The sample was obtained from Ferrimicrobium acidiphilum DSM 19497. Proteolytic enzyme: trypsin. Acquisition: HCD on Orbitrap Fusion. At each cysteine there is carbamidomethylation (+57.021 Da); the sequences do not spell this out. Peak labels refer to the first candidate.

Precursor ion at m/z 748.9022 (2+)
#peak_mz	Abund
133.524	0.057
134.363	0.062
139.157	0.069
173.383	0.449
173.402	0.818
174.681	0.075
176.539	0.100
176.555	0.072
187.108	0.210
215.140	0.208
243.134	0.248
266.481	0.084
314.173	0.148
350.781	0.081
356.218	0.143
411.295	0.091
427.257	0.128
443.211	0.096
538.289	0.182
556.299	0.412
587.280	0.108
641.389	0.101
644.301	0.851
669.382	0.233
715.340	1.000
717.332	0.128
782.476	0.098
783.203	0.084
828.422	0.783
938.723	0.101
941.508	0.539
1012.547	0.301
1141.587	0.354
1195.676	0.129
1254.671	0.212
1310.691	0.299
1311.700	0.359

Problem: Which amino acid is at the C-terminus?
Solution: It is alanine (A).

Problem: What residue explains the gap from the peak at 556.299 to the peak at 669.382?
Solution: The gap is 113.083, which matches leucine or isoleucine (L/I), residue mass 113.084.

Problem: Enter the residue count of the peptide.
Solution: Number of residues: 14.

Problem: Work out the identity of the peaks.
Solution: 187.11 -> y2, 215.14 -> a2, 243.13 -> b2, 314.17 -> int IEA, 356.22 -> b3, 427.26 -> int IIEA, 538.29 -> b5-H2O, 556.30 -> b5, 587.28 -> y5, 641.39 -> a6, 644.30 -> y6, 669.38 -> b6, 715.34 -> y7, 828.42 -> y8, 941.51 -> y9, 1012.55 -> y10, 1141.59 -> y11, 1195.68 -> b11, 1254.67 -> y12, 1310.69 -> b12, 1311.70 -> b12+i

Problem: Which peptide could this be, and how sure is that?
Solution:
#1 EIIEALIAGERDPA | 0.99

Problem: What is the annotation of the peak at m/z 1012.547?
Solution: The ion y10 accounts for m/z 1012.547: the last 10 residues (ALIAGERDPA), charge 1+.

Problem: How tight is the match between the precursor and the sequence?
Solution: Calc. m/z 748.9014, error +1.1 ppm.

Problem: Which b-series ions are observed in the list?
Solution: b2, b3, b5, b6, b11 and b12.